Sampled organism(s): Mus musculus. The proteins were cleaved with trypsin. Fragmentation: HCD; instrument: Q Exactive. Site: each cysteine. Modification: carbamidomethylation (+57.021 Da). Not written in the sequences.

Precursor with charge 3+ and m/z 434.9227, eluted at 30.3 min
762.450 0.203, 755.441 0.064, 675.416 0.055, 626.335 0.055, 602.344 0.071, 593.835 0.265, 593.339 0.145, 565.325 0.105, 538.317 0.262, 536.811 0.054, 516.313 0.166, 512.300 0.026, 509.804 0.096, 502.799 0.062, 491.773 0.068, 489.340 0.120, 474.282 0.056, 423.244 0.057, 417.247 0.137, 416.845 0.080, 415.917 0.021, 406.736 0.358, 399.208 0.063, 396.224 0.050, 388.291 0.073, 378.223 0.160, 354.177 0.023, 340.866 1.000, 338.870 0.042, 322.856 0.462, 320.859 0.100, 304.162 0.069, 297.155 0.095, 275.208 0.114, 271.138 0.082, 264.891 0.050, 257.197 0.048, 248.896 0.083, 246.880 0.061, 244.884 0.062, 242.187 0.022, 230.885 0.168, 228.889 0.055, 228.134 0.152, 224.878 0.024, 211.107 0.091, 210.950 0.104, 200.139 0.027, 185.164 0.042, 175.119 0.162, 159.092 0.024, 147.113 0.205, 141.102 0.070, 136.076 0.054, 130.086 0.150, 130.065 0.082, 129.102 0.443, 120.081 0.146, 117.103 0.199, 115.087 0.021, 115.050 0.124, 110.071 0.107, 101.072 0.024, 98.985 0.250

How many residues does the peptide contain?
The peptide has 10 residues.

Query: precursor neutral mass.
M = (m/z − 1.00728) × 3 = 1301.746 Da.

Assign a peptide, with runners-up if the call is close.
1) VQAK(gg)SWTLKK (0.99)

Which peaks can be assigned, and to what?
101.072,imm(Q)
129.102,y1-H2O+
130.086,y1-NH3+
147.113,y1+
159.092,imm(W)
200.139,a2+
211.107,b2-NH3+
228.134,b2+
257.197,y2-H2O+
275.208,y2+
388.291,y3+
489.340,y4+
502.799,y7++
538.317,y8++
593.339,y9-H2O++
593.835,y9-NH3++
602.344,y9++
675.416,y5+
762.450,y6+

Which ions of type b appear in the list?
b2.

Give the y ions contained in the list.
y1, y2, y3, y4, y5, y6, y7, y8 and y9.

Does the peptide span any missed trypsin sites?
1 missed, following K9.

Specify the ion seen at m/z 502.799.
m/z 502.799 is due to y7++, that is, the last 7 residues (KSWTLKK), charge 2+.